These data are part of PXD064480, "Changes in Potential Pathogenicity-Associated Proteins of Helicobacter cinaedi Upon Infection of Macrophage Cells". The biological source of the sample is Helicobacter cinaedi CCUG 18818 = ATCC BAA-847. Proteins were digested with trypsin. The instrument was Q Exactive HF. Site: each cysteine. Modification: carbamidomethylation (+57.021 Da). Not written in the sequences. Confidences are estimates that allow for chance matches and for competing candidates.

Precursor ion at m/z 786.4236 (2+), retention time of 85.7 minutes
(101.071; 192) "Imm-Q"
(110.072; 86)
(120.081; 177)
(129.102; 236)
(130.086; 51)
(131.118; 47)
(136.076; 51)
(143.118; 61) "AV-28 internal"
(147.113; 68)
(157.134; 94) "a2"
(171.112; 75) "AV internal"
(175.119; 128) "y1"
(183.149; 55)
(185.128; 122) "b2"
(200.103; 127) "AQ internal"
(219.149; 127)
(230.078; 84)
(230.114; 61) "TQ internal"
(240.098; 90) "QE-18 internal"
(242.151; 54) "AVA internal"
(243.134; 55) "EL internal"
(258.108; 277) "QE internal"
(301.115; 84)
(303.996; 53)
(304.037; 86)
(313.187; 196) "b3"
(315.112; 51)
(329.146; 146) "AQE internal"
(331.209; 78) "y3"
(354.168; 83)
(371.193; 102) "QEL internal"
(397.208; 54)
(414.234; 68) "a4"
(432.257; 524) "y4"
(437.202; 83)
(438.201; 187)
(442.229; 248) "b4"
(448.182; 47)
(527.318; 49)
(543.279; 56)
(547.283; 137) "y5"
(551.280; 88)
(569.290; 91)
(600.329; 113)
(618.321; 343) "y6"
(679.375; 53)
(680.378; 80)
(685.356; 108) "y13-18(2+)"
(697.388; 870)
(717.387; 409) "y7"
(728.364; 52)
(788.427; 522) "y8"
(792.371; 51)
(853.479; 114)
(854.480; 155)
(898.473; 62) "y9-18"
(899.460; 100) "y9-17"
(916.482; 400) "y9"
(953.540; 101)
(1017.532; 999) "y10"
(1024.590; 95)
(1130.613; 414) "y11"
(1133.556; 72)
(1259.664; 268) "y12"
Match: LAQELTQAVADTGVR
ID confidence: very strong, 99%
PTMs: none
Calculated mass: 1570.8315 Da
Intensity explained: 63%
Cleavages seen: 12 of 14
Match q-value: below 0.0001
Order taken from the database: L1-A2, G13-V14